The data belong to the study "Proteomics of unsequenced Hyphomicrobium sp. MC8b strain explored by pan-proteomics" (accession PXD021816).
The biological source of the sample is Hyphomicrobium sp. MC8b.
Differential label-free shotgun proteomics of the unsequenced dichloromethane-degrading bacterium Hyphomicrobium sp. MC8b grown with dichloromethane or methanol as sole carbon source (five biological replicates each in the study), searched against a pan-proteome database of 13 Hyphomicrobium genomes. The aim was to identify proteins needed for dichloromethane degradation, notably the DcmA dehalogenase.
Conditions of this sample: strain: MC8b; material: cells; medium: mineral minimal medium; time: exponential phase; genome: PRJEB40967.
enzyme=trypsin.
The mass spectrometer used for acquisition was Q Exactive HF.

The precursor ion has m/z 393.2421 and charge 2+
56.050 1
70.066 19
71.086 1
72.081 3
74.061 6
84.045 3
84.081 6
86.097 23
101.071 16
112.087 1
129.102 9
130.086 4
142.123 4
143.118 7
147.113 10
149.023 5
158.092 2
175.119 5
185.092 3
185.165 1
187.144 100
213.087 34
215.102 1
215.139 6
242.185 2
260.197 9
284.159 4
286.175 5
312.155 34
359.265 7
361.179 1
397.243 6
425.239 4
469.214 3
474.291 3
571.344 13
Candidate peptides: {"TLPDVLK": "very strong"}
Modifications: none
Calculated monoisotopic mass: 784.4695 Da
Precursor mass error: +0.2 ppm
Intensity explained: 83%
From protein: Vitamin B12 transporter (SAMN04488557_1411, A0A1I7N613)
Residues: 117-123
Observed mass: 784.470 Da
Fragment matches:
- immonium P, 70.066
- immonium V, 72.081
- a1, 74.061
- immonium K-17, 84.081
- immonium L/I, 86.097
- y1-18, 129.102
- y1-17, 130.086
- y1, 147.113
- int(PD-28), 185.092
- a2, 187.144
- int(PD), 213.087
- int(DV), 215.102
- b2, 215.139
- y2-18, 242.185
- y2, 260.197
- y5(2+), 286.175
- int(PDV), 312.155
- y3, 359.265
- int(LPDV), 425.239
- y4, 474.291
- y5, 571.344